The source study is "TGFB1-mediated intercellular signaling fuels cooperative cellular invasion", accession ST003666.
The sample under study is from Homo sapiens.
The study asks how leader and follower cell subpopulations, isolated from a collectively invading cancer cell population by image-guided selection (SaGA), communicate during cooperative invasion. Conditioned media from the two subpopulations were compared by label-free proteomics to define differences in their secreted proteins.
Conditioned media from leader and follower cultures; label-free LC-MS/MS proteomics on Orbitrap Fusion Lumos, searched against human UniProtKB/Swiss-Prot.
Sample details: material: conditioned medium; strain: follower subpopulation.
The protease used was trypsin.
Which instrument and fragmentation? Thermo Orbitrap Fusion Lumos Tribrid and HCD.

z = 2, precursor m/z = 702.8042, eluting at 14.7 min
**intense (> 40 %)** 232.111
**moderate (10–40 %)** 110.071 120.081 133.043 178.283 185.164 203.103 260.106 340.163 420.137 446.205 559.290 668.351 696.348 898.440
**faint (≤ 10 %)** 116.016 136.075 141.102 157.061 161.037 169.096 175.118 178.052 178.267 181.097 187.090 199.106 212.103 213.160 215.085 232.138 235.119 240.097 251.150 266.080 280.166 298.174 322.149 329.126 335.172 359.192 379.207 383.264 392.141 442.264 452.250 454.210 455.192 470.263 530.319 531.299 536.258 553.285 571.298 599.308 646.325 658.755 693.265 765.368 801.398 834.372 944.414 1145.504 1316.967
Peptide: C[Carbamidomethyl]VC[Carbamidomethyl]SPGYQLHPS
Match probability: 99%
Alternative assignments: none found
From protein: Latent-transforming growth factor beta-binding protein 2 (LTBP2, Q14767) | Organism: Homo sapiens | Observed mass: 1403.594 Da | Termini: one end was not made by the enzyme
Explained peaks:
  203.103 y(2)+ +PS
  340.163 y(3)+ +H
  898.440 y(8)+
  1145.504 y(10)+ +C[Carbamidomethyl]S
  260.106 b(2)+ +C[Carbamidomethyl]V
  420.137 b(3)+ +C[Carbamidomethyl]
  322.149 y(3)-H2O+
  133.043 a(1)+
  232.111 a(2)+
  392.141 a(3)+
  235.119 HP internal
  251.150 LH internal
  379.207 QLH internal
  446.205 PGYQ internal
  559.290 PGYQL internal
  696.348 PGYQLH internal
  110.071 immonium H
  136.075 immonium Y